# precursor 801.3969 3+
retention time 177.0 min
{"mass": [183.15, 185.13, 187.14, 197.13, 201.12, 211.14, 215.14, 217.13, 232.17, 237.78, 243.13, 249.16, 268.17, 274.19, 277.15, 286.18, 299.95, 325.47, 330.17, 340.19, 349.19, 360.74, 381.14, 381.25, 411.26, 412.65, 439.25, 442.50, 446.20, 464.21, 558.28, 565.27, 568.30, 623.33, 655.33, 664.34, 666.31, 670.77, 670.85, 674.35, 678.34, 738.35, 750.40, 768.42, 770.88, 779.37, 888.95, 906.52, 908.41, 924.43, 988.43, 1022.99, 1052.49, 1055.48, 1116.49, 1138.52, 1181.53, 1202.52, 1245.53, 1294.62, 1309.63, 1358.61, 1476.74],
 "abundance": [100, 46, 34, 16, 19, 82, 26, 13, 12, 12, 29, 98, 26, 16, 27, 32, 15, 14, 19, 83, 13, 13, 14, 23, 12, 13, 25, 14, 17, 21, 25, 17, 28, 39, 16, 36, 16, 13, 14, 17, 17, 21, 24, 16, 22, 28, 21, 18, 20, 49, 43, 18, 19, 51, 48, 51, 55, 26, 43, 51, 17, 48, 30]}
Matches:
1. IYPLEVESLLEQWDEM(ox)HVR (0.90)
Mods: oxidation on M16; Molecular formula: C108H164N26O34S; Calculated mass: 2401.1624 Da; Matched intensity: 41%; Cleavages seen: 7 of 18; Protein: Nudix/MutT family protein (CT0729, Q8KEG0); Order not fixed by the main ion series: I1-Y2, P3-L9, W13-E15, M16-H17, V18-R19
Peak assignments:
a2: 249.16
y2: 274.19
b2: 277.15
ESL internal: 330.17
PLE internal: 340.19
PLEV internal: 439.25
y4: 558.28
PLEVE internal: 568.30
y5-CH4SO: 623.33
PLEVES internal: 655.33
y6-CH4SO: 738.35
y7-CH4SO: 924.43
y7: 988.43
y8-CH4SO: 1052.49
y8: 1116.49
y9-CH4SO: 1181.53
y9: 1245.53
y10-CH4SO: 1294.62
y10: 1358.61

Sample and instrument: The sample was obtained from Chlorobaculum tepidum TLS. Sample conditions: material: whole cell lysate; time: 40 hours post incubation. Enzyme: trypsin. Fragmentation = HCD.